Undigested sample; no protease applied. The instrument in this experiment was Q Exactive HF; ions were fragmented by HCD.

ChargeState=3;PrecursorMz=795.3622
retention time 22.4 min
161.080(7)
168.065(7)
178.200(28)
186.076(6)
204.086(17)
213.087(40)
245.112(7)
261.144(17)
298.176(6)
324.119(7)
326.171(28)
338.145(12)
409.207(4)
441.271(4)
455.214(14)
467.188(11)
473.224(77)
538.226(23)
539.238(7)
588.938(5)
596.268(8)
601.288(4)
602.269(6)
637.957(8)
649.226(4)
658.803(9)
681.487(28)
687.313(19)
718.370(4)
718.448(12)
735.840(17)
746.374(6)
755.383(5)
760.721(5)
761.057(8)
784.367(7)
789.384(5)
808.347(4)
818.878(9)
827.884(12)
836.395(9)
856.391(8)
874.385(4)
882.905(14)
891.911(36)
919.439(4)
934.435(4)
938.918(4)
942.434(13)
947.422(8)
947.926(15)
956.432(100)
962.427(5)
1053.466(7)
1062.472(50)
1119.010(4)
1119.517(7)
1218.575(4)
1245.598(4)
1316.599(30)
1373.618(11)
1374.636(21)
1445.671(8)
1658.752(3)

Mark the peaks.
* 956.432 = b18(2+)
* 473.224 = y4
* 1062.472 = b20(2+)
* 213.087 = internal-PD
* 891.911 = b17(2+)
* 1316.599 = b12
* 326.171 = internal-PDL
* 538.226 = b5
* 687.313 = b13(2+)
* 735.840 = b14(2+)
* 261.144 = y2
* 947.926 = b18-17(2+)
* 455.214 = y4-18
* 882.905 = b17-18(2+)
* 338.145 = b3
* 827.884 = b16(2+)
* 467.188 = b4
* 1373.618 = b13
* 658.803 = b12(2+)
* 818.878 = b16-18(2+)
* 947.422 = b18-18(2+)
* 784.367 = b15(2+)
* 1053.466 = b20-18(2+)
* 1119.517 = b21(2+)+i
* 602.269 = y5
* 601.288 = b11(2+)
* 919.439 = b8
* 1119.010 = b21(2+)

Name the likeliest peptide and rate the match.
  AEHEAPRQGPQDGPPSQEPDLE (0.99)

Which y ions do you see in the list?
y2, y4 and y5.

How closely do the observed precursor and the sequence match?
Expected m/z 795.3632; deviation -1.2 ppm.